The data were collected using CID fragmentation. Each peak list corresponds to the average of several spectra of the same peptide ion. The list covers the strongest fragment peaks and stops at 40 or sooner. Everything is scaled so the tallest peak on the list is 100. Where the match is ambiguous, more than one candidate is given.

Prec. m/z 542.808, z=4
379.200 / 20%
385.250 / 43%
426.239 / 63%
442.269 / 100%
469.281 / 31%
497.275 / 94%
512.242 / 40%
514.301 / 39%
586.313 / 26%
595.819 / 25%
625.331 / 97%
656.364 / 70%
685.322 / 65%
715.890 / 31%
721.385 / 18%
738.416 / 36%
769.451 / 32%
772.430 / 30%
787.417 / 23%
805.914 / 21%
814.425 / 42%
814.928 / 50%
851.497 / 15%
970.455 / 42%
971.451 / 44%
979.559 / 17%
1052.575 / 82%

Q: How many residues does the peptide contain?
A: 19 residues in total.

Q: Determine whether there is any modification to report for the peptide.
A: No, none.

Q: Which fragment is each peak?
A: y4+ 442.269, b6+ 625.331, b5+ 497.275, y9+ 1052.575, y6+ 656.364, b4+ 426.239, b14++ iso1 814.928, y3+ 385.250, b14++ 814.425, internal PWLD 512.242, b7+ 738.416, y7+ 769.451, y12++ 715.890, a5+ 469.281, y13++ 772.430, y10-H2O++ 586.313, b14-NH3++ 805.914, internal LQH 379.200, b7-NH3+ 721.385, b9+ 979.559, b8+ 851.497

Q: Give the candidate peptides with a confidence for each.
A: RPTAAQLLQHPWLDVGPLR
Est. probability: 99%

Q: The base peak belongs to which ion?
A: Peak m/z 442.269 -> y4+: the last 4 residues (GPLR), charge 1+.